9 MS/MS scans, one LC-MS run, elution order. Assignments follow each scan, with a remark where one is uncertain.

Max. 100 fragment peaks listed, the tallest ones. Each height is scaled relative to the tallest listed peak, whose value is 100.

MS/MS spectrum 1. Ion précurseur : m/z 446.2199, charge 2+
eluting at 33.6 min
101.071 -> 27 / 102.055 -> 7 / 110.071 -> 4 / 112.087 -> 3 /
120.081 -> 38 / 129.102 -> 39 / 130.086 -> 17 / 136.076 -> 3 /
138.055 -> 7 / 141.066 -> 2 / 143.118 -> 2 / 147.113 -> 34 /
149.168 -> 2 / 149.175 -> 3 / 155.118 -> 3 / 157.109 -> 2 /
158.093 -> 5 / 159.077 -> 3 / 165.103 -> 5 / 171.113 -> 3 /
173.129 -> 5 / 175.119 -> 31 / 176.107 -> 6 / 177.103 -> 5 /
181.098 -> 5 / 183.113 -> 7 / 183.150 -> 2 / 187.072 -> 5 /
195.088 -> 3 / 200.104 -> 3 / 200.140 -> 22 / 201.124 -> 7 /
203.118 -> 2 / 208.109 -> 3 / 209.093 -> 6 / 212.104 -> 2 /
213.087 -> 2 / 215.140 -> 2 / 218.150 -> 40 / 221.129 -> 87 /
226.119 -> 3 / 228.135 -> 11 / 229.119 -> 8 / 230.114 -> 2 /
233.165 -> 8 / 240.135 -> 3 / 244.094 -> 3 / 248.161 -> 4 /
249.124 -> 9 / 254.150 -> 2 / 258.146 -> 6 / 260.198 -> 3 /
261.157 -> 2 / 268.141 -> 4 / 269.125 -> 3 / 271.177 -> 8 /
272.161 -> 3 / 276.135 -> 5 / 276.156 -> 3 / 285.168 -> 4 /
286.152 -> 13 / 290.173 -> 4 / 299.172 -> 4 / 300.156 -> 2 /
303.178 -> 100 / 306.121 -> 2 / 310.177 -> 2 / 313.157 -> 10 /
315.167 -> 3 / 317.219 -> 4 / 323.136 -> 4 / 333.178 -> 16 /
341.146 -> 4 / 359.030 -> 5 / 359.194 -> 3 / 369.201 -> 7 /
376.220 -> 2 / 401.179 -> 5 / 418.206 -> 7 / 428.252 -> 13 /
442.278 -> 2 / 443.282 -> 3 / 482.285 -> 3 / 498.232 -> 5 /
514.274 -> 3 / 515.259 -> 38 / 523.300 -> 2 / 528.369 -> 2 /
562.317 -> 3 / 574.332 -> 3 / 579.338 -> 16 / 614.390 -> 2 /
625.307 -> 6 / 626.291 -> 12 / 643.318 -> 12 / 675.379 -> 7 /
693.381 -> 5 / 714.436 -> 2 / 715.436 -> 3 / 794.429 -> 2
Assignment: TFQPN(deam)QR
Match confidence: confident, 99%
Mods: deamidation on N5; Calculated monoisotopic mass: 890.4246 Da; Backbone bonds with an ion: 5 of 6; Protein match: Large ribosomal subunit protein bL34 (rpmH, P68997); Position in protein: 4-10
Ions assigned:
303.178	y2
221.129	a2
120.081	F immonium
515.259	y4
175.119	y1
101.071	Q immonium
286.152	y2-NH3
626.291	y5-NH3
643.318	y5
249.124	b2
418.206	y3
401.179	y3-NH3
498.232	y4-NH3
276.135	FQ internal
158.093	y1-NH3
285.168	y2-H2O
341.146	QPN(deam) internal
112.087	R-NH3 immonium
226.119	QP internal
244.094	N(deam)Q internal
213.087	PN(deam) internal
157.109	y1-H2O

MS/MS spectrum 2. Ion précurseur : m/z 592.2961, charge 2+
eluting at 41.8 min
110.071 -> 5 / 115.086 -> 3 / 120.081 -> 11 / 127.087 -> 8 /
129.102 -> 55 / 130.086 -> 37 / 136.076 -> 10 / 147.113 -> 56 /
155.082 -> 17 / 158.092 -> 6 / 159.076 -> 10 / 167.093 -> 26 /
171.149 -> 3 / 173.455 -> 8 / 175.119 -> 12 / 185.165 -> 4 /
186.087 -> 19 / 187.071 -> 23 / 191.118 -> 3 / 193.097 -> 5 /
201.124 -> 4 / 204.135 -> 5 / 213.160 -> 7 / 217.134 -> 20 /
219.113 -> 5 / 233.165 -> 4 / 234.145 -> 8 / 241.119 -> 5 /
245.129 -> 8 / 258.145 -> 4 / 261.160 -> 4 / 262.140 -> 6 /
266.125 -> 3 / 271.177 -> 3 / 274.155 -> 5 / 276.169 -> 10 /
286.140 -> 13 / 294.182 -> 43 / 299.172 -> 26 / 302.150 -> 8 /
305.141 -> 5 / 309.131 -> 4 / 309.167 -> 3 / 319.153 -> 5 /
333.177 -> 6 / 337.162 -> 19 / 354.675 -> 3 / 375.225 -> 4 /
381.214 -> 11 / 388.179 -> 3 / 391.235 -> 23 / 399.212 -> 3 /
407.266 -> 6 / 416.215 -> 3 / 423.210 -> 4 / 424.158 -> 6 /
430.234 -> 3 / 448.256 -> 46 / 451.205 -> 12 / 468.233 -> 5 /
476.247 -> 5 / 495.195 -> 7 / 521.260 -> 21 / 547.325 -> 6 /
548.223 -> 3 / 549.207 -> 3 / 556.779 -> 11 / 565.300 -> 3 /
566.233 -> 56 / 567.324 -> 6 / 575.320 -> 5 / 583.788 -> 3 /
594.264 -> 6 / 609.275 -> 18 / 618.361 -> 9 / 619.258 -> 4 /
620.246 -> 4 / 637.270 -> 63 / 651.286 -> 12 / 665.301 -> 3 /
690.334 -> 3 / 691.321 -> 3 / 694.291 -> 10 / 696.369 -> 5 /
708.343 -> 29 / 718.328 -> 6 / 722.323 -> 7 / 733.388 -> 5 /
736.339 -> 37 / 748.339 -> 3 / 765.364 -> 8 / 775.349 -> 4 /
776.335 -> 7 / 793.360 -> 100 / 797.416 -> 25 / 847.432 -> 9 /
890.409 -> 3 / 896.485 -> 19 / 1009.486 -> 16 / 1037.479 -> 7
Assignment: AAH(cam)NDAVGPFK
Match confidence: probable, 90%
Mods: carbamidomethylation on H3; Calculated monoisotopic mass: 1182.5782 Da; Backbone bonds with an ion: 10 of 10; Protein match: Glutamate dehydrogenase (gluD, D5RE87); Position in protein: 61-71
Ions assigned:
793.360	b8
637.270	b6
566.233	b5
147.113	y1
129.102	y1-H2O
448.256	y4
294.182	y2
736.339	b7
130.086	y1-NH3
708.343	a7
187.071	DA internal
391.235	y3
521.260	y9^2+
217.134	PF-CO internal
337.162	b3
609.275	a6
155.082	GP internal
1009.486	a10
286.140	DAV internal
451.205	b4
120.081	F immonium
556.779	y10^2+
276.169	y2-H2O
159.076	DA-CO internal
618.361	y6
847.432	y8
765.364	a8
245.129	PF internal
127.087	GP-CO internal
302.150	GPF internal
776.335	b8-NH3
495.195	AH(cam)ND internal
1037.479	b10
718.328	b7-H2O
547.325	y5
424.158	H(cam)ND internal
733.388	y7
110.071	H immonium
319.153	b3-H2O
775.349	b8-H2O
620.246	b6-NH3
619.258	b6-H2O
309.131	H(cam)N internal
423.210	a4
583.788	prec-NH3^2+
266.125	AH(cam) internal
549.207	b5-NH3
388.179	b8-H2O^2+
115.086	a2
890.409	b9
548.223	b5-H2O
309.167	a3

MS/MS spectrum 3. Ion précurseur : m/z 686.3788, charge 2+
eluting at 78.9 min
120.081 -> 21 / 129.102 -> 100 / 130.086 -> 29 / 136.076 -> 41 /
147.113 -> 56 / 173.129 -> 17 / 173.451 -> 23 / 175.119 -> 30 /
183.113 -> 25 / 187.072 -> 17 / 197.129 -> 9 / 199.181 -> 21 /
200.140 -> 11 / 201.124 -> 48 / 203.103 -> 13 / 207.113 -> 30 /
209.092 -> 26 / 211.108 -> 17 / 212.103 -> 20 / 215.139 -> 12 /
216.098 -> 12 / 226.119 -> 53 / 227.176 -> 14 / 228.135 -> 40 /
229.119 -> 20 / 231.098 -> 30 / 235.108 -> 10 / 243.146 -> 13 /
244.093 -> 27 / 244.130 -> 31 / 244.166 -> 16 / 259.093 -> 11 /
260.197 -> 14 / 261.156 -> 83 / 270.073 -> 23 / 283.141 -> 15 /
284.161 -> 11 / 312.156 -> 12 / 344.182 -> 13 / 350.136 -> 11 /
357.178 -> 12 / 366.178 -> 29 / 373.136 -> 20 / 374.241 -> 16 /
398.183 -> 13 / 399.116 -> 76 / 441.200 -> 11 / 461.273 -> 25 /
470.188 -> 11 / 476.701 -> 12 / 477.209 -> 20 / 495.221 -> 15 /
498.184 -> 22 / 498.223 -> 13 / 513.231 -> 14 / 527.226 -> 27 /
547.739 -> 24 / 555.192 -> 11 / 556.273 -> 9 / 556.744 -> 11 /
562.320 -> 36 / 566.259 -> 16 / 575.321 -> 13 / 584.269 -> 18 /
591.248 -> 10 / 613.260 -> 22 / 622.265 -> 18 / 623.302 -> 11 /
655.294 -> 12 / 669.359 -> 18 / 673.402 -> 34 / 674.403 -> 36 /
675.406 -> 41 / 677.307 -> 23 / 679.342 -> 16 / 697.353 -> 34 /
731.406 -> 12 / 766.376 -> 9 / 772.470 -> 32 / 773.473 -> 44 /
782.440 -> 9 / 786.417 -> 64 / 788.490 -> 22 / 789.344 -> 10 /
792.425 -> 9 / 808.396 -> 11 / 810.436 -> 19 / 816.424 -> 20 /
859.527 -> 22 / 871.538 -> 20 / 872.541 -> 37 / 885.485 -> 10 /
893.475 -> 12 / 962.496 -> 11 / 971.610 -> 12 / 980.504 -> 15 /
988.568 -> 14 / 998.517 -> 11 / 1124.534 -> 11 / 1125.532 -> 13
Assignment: KN(-nh3)GTEALLTSINK
Match confidence: likely, 75%
Alternatives: something unlisted [unlikely, 25%]
Ions assigned:
129.102	y1-H2O
261.156	y2
147.113	y1
226.119	b2
675.406	y6
562.320	y5
697.353	b7
244.130	y2-NH3
130.086	y1-NH3
366.178	b4-H2O
209.092	b2-NH3
461.273	y4
788.490	y7
859.527	y8
810.436	b8
584.269	b6
669.359	a7
566.259	b6-H2O
374.241	y3
679.342	b7-H2O
980.504	b10-H2O
283.141	b3
495.221	b5-H2O
513.231	b5
988.568	y9
243.146	y2-H2O
893.475	b9-H2O
998.517	b10
556.273	a6
792.425	b8-H2O
782.440	a8

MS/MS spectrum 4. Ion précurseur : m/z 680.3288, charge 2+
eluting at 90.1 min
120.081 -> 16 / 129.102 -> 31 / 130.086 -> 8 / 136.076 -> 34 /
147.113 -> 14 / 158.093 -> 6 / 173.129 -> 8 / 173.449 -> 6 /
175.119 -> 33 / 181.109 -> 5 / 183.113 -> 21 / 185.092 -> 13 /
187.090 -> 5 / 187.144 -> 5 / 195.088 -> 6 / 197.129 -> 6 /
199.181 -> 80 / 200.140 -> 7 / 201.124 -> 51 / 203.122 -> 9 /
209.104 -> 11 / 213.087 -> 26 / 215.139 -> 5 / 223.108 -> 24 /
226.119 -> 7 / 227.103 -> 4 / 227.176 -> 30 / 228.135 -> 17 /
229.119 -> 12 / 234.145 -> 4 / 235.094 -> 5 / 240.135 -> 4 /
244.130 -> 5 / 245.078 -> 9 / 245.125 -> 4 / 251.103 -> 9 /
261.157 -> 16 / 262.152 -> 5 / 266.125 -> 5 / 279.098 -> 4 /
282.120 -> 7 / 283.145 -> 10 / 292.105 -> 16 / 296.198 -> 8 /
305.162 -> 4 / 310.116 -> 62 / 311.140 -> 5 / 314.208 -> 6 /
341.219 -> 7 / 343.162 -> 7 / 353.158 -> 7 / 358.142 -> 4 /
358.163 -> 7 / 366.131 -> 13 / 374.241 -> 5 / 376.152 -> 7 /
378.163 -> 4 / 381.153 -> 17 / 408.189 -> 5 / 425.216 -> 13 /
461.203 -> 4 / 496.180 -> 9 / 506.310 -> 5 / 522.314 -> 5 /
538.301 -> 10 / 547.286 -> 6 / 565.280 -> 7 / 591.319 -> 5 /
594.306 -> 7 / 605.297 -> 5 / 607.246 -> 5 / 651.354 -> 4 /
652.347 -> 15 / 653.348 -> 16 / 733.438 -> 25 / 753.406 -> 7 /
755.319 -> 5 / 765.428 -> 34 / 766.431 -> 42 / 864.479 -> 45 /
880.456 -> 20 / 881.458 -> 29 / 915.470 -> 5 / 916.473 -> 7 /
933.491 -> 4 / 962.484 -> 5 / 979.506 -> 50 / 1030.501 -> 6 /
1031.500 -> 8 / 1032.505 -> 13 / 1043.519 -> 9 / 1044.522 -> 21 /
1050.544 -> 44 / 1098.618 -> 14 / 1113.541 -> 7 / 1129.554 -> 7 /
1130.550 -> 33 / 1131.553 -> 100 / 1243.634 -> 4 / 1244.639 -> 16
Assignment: DGHAN(deam)MGGILAFR
Match confidence: confident, 99%
Mods: deamidation on N5; Calculated monoisotopic mass: 1358.6401 Da; Backbone bonds with an ion: 7 of 12; Protein match: Beta-eliminating lyase (tnaA, D5RF17); Position in protein: 321-333
Ions assigned:
310.116	b3
979.506	y9
864.479	y8
1050.544	y10
175.119	y1
733.438	y7
381.153	b4
228.135	GGI internal
292.105	b3-H2O
120.081	F immonium
496.180	b5
282.120	a3
341.219	GGIL internal
594.306	y11^2+
353.158	a4
158.093	y1-NH3
266.125	GHA internal
962.484	y9-NH3
506.310	y4
305.162	y2-NH3

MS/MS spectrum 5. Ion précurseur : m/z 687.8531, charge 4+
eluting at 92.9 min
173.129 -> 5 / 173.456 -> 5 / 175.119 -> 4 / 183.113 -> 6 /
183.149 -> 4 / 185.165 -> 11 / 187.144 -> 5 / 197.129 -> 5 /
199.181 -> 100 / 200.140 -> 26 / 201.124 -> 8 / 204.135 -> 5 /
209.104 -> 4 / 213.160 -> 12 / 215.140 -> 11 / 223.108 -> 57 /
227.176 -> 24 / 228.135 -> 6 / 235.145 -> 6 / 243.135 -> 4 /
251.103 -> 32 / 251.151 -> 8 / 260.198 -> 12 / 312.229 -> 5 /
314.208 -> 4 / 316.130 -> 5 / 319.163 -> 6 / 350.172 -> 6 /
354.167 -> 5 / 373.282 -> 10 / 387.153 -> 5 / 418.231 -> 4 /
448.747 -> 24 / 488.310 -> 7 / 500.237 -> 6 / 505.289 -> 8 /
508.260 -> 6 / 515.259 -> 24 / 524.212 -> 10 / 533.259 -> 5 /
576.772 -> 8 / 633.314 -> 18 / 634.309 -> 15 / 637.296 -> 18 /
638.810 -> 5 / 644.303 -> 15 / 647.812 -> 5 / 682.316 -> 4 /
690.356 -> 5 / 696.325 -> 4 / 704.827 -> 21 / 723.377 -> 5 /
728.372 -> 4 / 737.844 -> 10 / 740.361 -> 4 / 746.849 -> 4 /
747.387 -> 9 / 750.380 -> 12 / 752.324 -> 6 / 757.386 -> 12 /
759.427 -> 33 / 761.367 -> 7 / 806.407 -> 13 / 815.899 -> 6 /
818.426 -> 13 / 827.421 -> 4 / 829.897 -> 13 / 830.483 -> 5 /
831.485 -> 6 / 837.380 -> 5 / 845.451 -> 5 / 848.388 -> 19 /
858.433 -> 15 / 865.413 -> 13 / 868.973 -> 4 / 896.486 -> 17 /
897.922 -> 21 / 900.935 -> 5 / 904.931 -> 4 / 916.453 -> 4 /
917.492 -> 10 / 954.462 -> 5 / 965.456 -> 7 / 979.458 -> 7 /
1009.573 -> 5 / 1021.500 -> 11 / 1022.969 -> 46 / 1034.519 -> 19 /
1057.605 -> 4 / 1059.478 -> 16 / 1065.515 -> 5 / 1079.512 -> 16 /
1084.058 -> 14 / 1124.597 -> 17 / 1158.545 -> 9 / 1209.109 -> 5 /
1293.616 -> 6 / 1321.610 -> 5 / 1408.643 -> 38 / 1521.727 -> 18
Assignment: NIPN(deam)GVAHIHSTFNNTIVAITDVDGK
Match confidence: possible, 45%
Alternatives: NIPNGVAHIHSTFNN(deam)TIVAITDVDGK [unlikely, 15%]; NIPNGVAHIHSTFN(deam)NTIVAITDVDGK [unlikely, 15%]; something unlisted [unlikely, 25%]
The fragments leave the site open.
Ions assigned under the best match:
200.140	a2
634.309	y6
818.426	y8
917.492	b9
747.387	y7
228.135	b2
319.163	y3
204.135	y2
533.259	y5
916.453	b17^2+
418.231	y4

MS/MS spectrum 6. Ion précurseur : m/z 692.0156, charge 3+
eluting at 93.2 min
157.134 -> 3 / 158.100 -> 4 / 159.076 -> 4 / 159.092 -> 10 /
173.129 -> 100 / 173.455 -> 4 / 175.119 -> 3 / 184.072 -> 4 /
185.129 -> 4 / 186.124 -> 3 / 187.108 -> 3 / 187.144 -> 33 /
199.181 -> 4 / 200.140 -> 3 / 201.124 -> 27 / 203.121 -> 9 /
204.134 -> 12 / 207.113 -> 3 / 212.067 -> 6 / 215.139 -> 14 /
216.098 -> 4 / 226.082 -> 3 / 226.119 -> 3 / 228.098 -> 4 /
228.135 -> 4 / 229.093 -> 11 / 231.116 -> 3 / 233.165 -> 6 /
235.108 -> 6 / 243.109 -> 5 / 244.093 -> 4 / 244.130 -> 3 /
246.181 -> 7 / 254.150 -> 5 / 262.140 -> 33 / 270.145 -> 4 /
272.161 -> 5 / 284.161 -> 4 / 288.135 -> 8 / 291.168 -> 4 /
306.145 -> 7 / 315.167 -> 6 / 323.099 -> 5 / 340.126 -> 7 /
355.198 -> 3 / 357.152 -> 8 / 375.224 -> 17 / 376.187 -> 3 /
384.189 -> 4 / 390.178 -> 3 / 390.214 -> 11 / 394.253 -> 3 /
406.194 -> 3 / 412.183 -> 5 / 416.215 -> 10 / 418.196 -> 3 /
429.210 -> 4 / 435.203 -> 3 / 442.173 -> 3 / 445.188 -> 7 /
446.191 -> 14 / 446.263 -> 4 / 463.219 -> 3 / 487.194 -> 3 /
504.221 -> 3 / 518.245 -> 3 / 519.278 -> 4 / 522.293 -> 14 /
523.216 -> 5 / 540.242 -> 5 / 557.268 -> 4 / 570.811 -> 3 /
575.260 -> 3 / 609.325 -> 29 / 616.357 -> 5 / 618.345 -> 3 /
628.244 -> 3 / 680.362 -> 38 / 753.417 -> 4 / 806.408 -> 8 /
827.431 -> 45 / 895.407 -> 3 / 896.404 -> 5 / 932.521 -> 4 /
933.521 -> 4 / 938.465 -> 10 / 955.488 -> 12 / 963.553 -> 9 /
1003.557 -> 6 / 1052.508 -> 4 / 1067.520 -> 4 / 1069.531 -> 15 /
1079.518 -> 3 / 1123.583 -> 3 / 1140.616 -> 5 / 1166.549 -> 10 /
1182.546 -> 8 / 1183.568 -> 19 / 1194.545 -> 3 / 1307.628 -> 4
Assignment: ASQDC(cam)SAVIHAAALSTVWGK selected as M+2
Match confidence: likely, 70%
Alternatives: something unlisted [unlikely, 30%]
Ions assigned:
827.431	y16-NH3^2+
204.134	y2
390.214	y3
159.092	W immonium
1003.557	y10
1140.616	y11
159.076	b2
933.521	y9 iso1
932.521	y9
618.345	y12-H2O^2+
570.811	y11^2+
1123.583	y11-NH3
187.108	y2-NH3
186.124	y2-H2O

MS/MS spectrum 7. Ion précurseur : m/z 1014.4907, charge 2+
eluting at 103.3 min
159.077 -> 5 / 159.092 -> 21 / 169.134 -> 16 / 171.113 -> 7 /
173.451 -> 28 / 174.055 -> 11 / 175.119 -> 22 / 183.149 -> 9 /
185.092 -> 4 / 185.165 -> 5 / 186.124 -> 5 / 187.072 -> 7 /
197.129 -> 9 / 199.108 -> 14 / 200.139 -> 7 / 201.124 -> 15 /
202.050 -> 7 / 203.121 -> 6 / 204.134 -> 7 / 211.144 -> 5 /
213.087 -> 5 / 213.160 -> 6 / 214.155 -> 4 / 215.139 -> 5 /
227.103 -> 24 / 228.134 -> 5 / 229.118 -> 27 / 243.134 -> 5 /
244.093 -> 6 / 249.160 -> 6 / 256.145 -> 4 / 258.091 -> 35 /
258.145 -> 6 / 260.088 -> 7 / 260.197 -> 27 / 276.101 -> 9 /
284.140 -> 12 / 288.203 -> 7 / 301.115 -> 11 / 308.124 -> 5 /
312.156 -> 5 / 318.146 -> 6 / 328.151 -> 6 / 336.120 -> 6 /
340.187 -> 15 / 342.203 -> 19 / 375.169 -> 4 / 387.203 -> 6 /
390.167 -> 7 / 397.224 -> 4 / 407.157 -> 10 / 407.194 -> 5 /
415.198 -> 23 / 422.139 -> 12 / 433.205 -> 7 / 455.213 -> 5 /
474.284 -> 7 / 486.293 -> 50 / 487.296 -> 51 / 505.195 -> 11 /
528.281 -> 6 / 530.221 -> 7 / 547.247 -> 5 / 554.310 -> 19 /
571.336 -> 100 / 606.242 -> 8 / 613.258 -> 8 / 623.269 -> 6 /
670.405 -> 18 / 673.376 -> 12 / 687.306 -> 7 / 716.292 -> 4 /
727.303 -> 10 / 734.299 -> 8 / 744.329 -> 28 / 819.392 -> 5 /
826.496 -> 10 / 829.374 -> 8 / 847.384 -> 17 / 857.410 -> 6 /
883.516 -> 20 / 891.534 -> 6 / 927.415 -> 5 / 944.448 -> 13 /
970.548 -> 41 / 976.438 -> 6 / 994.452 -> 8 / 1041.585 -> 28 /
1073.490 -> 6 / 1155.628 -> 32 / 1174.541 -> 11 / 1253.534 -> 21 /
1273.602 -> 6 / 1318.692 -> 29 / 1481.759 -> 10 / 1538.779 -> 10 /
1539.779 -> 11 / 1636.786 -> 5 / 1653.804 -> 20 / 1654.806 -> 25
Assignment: GSMVN(deam)GYYNASGGVVPWIR
Match confidence: probable, 90%
Mods: deamidation on N5; Calculated monoisotopic mass: 2026.9571 Da; Backbone bonds with an ion: 15 of 18; Protein match: Ribonucleoside-diphosphate reductase (HMPREF0397_1717, D5RET2); Position in protein: 265-283
Ions assigned:
571.336	y4
970.548	y9
258.091	b3-H2O
1155.628	y11
1318.692	y12
1041.585	y10
1654.806	y15 iso1
175.119	y1
159.092	W immonium
883.516	y8
1653.804	y15
554.310	y4-NH3
670.405	y5
1539.779	y14 iso1
826.496	y7
1481.759	y13
1538.779	y14
276.101	b3
474.284	y3
288.203	y2
336.120	N(deam)GY internal
318.146	SMV internal
1636.786	y15-NH3
397.224	PWI internal
375.169	b4

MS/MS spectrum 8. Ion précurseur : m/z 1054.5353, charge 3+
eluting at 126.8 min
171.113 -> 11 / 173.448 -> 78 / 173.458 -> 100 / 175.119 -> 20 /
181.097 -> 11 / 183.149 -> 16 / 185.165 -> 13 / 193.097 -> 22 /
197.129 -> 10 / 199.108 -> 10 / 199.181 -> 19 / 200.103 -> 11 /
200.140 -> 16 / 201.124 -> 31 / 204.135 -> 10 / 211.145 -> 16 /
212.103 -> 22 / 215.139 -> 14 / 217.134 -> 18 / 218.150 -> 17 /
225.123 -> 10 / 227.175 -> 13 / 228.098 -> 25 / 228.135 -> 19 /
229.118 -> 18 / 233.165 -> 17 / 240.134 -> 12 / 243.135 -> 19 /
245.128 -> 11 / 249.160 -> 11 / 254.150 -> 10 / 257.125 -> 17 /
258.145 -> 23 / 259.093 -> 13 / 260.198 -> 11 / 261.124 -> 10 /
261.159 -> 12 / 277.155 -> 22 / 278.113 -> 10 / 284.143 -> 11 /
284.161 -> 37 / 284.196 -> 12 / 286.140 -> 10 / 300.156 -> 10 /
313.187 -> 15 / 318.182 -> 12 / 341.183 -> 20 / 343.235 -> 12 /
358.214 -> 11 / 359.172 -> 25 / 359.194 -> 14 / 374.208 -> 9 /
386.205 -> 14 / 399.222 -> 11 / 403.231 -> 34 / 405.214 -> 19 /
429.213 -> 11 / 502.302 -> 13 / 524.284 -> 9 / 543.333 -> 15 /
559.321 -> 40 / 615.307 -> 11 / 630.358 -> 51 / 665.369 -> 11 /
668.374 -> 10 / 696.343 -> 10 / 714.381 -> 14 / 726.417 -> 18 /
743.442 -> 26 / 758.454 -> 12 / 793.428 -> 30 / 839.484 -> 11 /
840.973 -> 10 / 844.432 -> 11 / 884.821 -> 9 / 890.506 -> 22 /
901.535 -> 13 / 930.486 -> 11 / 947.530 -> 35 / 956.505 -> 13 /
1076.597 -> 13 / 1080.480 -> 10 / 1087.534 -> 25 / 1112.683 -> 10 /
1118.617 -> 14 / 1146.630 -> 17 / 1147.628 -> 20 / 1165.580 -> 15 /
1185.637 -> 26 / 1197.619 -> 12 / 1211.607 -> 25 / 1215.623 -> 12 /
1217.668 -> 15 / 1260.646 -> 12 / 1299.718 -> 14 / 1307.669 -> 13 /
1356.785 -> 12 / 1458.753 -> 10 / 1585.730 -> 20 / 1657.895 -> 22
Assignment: ISGLFFAGQINGTSGYEEAAAQGFIAGVNAAK selected as M+2
Match confidence: possible, 60%
Alternatives: ISGLFFAGQIN(deam)GTSGYEEAAAQGFIAGVNAAK selected as M+1 [unlikely, 30%]
A deamidated peptide is hard to tell from a heavier isotope of the unmodified one.
Protein match: tRNA uridine 5-carboxymethylaminomethyl modification enzyme MnmG 1 (mnmG1, Q8RHA1); Position in protein: 369-400
Ions assigned under the best match:
630.358	y7
559.321	y6
947.530	y10
403.231	y4
201.124	b2
793.428	b8
743.442	y8
258.145	b3
890.506	y9
1147.628	y12 iso1
405.214	SGLF internal
228.135	AGV internal
726.417	y8-NH3
257.125	AGQ internal
218.150	y2
1146.630	y12
200.140	y2-H2O
1217.668	y13
386.205	y4-NH3
502.302	y5
240.134	b3-H2O
318.182	GLF internal
665.369	b6

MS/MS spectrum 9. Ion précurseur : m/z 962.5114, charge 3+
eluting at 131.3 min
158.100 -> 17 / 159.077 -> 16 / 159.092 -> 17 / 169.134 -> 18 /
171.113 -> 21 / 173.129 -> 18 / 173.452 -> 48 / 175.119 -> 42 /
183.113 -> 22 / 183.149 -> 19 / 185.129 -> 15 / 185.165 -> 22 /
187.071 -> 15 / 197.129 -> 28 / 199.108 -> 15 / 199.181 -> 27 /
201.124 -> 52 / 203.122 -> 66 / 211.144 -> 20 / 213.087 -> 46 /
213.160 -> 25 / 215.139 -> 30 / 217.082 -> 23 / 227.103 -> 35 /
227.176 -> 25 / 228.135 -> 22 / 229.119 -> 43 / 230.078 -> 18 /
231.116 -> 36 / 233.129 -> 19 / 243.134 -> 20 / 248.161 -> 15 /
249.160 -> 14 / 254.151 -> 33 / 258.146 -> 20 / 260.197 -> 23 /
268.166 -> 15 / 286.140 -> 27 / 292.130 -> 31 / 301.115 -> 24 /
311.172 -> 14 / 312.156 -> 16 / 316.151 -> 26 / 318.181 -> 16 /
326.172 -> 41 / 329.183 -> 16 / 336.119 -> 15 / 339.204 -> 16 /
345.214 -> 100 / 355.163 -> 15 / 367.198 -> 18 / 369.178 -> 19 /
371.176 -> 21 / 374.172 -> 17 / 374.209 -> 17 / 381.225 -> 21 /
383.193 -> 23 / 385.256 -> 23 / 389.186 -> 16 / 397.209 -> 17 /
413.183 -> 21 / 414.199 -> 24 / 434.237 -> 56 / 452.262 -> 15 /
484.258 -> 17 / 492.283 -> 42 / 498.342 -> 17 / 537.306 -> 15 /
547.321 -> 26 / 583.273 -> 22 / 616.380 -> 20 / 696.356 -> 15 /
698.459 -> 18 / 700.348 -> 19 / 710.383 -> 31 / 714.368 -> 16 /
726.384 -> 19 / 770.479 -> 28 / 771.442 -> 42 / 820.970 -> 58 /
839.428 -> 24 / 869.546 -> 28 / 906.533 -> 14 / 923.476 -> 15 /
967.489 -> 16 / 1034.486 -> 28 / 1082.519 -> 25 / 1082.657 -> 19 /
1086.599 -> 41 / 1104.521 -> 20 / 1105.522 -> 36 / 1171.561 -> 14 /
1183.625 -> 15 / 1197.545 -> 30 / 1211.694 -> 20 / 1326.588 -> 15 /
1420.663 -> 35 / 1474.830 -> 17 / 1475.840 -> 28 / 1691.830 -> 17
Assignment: IAILTDSASDLTPDM(ox)IEGLDVTVIPIR selected as M+1
Match confidence: possible, 55%
Alternatives: IAILTDSASDITPDM(ox)IEGLDVTVIPIR selected as M+1 [unlikely, 20%]; something unlisted [unlikely, 25%]
Mass alone cannot separate the I and L versions.
Ions assigned under the best match:
175.119	y1
385.256	y3
1211.694	y11
1082.657	y10
698.459	y6
498.342	y4
185.129	b2
1183.625	b12-H2O

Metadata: Sample: Fusobacterium nucleatum subsp. nucleatum ATCC 23726. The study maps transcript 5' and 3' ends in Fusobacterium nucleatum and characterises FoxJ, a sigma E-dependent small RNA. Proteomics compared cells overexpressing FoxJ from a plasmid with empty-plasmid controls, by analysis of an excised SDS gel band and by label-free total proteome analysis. Sample details: strain: ATCC 23726; material: cells; genome: NZ_CP028109.1. Digestion protease: trypsin. Measured on Orbitrap Fusion (HCD).